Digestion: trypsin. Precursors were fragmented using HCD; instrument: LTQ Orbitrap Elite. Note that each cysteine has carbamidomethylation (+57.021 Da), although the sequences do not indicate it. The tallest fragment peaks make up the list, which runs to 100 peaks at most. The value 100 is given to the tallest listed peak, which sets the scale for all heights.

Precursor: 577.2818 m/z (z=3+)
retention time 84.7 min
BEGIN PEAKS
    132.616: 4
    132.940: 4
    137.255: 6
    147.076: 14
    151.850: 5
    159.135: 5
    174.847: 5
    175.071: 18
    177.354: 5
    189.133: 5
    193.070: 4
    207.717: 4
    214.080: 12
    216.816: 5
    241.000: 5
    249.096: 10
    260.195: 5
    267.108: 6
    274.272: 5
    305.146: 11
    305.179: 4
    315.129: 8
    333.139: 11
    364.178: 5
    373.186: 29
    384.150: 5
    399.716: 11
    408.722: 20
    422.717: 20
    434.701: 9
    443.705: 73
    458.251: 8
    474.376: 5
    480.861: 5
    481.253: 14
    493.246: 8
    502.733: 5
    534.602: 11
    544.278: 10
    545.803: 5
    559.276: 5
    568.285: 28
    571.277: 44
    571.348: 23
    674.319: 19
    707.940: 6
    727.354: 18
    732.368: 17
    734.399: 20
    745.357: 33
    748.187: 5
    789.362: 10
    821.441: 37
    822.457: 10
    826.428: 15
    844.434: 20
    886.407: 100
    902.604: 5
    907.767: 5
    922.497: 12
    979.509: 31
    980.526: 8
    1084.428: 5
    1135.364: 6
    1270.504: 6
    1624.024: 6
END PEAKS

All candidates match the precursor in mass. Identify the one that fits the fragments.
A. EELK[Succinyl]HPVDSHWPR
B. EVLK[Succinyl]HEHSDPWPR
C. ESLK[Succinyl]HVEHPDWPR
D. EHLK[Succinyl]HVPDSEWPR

Best fit: D

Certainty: very strong, 99%
Ions assigned: 886.407 is y7, 443.705 is y7^2+, 571.277 is prec-18^3+, 745.357 is b5, 373.186 is b5^2+, 422.717 is b6^2+, 844.434 is b6, 674.319 is y5, 727.354 is b5-18, 732.368 is y11^2+, 826.428 is b6-18, 789.362 is y6, 249.096 is b2-18, 434.701 is y7-18^2+, 458.251 is y3, 493.246 is y8^2+, 267.108 is b2, 364.178 is b5-18^2+
Apparently also in the isolation window: SSGTSYPDVLK [z=2] - 175.071 is b2, 260.195 is y2, 333.139 is b4, 571.348 is y5, 821.441 is y7, 979.509 is y9